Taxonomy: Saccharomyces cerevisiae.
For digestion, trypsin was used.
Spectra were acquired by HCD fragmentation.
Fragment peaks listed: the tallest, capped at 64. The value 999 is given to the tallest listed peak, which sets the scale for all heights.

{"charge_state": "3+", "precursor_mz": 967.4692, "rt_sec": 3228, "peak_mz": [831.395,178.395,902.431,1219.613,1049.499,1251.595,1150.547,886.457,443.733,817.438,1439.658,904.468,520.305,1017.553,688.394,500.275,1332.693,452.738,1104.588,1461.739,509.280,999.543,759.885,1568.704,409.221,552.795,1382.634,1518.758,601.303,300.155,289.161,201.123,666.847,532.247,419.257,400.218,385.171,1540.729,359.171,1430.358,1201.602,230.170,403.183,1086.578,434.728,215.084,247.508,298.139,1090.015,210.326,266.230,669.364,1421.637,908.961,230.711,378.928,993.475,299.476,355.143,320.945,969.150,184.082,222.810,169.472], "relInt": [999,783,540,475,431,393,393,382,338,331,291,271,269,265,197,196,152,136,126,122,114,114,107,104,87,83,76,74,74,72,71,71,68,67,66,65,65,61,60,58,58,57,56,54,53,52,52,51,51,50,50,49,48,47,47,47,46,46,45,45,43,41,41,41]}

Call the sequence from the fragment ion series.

For the precursor at m/z 967.4692 in charge state 3+, the neutral mass is 2899.386 Da.

Reading from the C-terminal end, the y series starts at water plus a proton (19.018):
y2 289.161: +270.143 = a mass that would fit N + R
y? 532.247: +243.086 = a mass that would fit D + Q, or E + N, or G + W
y? 831.395: +299.148 = a mass that would fit L/I + W
y? 902.431: +71.036 = A
y? 1049.499: +147.068 = F
y? 1150.547: +101.048 = T
y? 1251.595: +101.048 = T
y? 1382.634: +131.039 = M
y? 1439.658: +57.024 = G
y? 1568.704: +129.046 = E
MH+ exceeds the last y ion by 1331.69, corresponding to an unread stretch

For the b series, read from the N-terminus and start from a proton (1.007):
b1 419.257: +418.250 = N with the terminal +304.21
b2 520.305: +101.048 = T
b4 688.394: +168.089 = a mass that would fit A + P
b5 817.438: +129.044 = E
b6 904.468: +87.030 = S
b7 1017.553: +113.085 = L/I
b8 1104.588: +87.035 = S
b9 1219.613: +115.025 = D
b10 1332.693: +113.080 = L/I
b11 1461.739: +129.046 = E
b12 1518.758: +57.019 = G

These singly charged ions give only part of the sequence: [TMTpro]-NT{168.089}ESLSDLEGMTTFA{299.148}{243.086}{270.143}. Leu and Ile weigh the same, so both are written L.

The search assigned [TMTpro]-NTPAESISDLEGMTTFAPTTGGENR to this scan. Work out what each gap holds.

The gap of 168.089 is PA, calculated 168.090.
The gap of 299.148 is PTT, calculated 299.148.
The gap of 243.086 is GGE, calculated 243.086.
The gap of 270.143 is NR, calculated 270.144.
Calculated mass 2899.383 Da; observed 2899.386 Da.

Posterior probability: 99%
Matched peaks: 831.395 y8; 902.431 y9; 1219.613 b9; 1049.499 y10; 1251.595 y12; 1150.547 y11; 886.457 b6-H2O; 817.438 b5; 1439.658 y14; 904.468 b6; 520.305 b2; 1017.553 b7; 688.394 b4; 1332.693 b10; 1104.588 b8; 1461.739 b11; 999.543 b7-H2O; 1568.704 y15; 1382.634 y13; 1518.758 b12; 300.155 internal-LEG; 289.161 y2; 201.123 internal-SI; 532.247 y5; 419.257 b1; 385.171 internal-PAES; 1201.602 b9-H2O; 403.183 internal-SISD; 1086.578 b8-H2O; 298.139 internal-PAE; 1421.637 y14-H2O